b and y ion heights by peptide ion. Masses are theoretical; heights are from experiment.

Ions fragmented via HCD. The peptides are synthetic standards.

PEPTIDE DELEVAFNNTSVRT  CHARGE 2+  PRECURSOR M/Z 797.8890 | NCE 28
245.077,6499 [b2]
276.167,1801 [y2]
358.161,4199 [b3]
375.235,500 [y3]
462.267,1200 [y4]
487.203,5698 [b4]
554.791,200 [y10 2+]
563.315,800 [y5]
586.272,1700 [b5]
657.309,1100 [b6]
675.854,100 [y12 2+]
677.358,1300 [y6]
791.401,3601 [y7]
804.377,300 [b7]
938.469,6499 [y8]
1009.506,10000 [y9]
1108.575,4500 [y10]
1237.617,1899 [y11]
1350.701,200 [y12]

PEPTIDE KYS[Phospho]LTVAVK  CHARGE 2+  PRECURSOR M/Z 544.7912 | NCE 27
147.113,10000 [y1]
246.181,3973 [y2]
292.166,4385 [b2]
317.218,3562 [y3]
416.287,1096 [y4]
422.204,411 [b7 2+]
459.164,411 [b3]
517.334,1918 [y5]
630.419,2876 [y6]
673.296,548 [b5]
772.364,1507 [b6]
797.417,3562 [y7]
843.401,4659 [b7]
942.470,3425 [b8]
960.480,2739 [y8]

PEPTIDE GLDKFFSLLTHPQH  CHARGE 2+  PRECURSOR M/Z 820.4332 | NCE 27
156.077,4199 [y1]
171.113,600 [b2]
284.135,700 [y2]
286.140,800 [b3]
381.188,10000 [y3]
414.235,1801 [b4]
518.247,2000 [y4]
561.303,4500 [b5]
613.819,500 [y10 2+]
619.295,2900 [y5]
677.867,2600 [y11 2+]
708.372,3000 [b6]
732.379,3000 [y6]
735.380,2300 [y12 2+]
742.898,2700 [b13 2+]
795.404,800 [b7]
845.463,2000 [y7]
908.488,1300 [b8]
932.495,5098 [y8]
1021.572,1400 [b9]
1079.563,8198 [y9]
1122.619,1400 [b10]
1226.632,6299 [y10]
1259.678,3999 [b11]
1356.731,300 [b12]
1469.754,300 [y12]
1484.790,1400 [b13]

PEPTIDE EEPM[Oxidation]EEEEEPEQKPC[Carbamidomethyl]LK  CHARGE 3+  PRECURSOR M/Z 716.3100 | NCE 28
147.113,556 [y1]
259.092,2776 [b2]
500.268,8332 [y8 2+]
503.181,1666 [b4]
517.280,2776 [y4]
564.790,1111 [y9 2+]
629.311,1111 [y10 2+]
632.223,1111 [b5]
645.375,1111 [y5]
693.832,2222 [y11 2+]
758.353,2776 [y12 2+]
761.266,1666 [b6]
773.434,1111 [y6]
822.875,4444 [y13 2+]
890.308,2776 [b7]
896.392,1666 [y14 2+]
944.919,10000 [y15 2+]
999.529,3332 [y8]